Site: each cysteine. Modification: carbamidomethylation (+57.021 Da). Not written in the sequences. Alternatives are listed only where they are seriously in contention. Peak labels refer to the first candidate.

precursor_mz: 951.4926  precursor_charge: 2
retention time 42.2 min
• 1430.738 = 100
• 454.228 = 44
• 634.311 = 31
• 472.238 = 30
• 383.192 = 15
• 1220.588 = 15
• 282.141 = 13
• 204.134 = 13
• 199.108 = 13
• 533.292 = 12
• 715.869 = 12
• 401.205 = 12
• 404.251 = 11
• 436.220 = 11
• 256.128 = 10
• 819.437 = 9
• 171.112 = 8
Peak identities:
mz,ion
204.134,y2
404.251,y4
533.292,y5
1220.588,y11
1430.738,y13
715.869,y13^2
199.108,b2
401.205,b4
472.238,b5
282.141,b3-18
383.192,b4-18
454.228,b5-18
171.112,a2
Best candidate: TPTTAPLSQEETIESLGK (prob. 0.90)
Mods: none | Elemental formula: C81H136N20O32 | Error: +4.0 ppm | Protein match: Fe-S cluster assembly protein SufB (RAM_14380, A0A9R0U827) | Residues: 9-26 | Species: Amycolatopsis mediterranei | Precursor neutral mass: 1900.971 Da | Order not fixed by the main ion series: T1-P2, P6-L7, S8-I13, S15-L16, G17-K18

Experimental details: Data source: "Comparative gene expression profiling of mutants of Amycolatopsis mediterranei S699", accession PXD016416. The sample originates from Amycolatopsis mediterranei S699. Recorded for this sample: material: cells. Digestion enzyme: trypsin. Acquisition instrument: Q Exactive.